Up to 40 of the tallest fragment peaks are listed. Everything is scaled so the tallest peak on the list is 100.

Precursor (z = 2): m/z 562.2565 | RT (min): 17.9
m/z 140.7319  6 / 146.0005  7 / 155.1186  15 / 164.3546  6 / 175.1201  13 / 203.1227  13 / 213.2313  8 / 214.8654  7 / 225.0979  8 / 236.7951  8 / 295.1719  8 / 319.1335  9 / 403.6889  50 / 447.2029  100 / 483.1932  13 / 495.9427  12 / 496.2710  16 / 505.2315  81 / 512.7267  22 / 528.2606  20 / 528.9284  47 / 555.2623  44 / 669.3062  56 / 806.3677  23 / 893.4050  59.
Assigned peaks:
447.20 y7 2+
893.41 y7
669.31 y5
403.69 y6 2+
555.26 y4
806.37 y6
512.73 y8 2+
203.12 a2
175.12 y1
225.10 SH internal
Proposed peptides: {"VMSHNENHR": 0.99}
Modifications: none; Formula: C44H70N18O15S; Precursor error: -0.4 ppm; Intensity explained: 60%; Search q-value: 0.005

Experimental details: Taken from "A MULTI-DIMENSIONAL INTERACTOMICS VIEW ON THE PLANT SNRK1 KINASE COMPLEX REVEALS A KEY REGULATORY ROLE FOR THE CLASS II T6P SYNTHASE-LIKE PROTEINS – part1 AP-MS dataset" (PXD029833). Organism: Arabidopsis thaliana. Digestion: trypsin.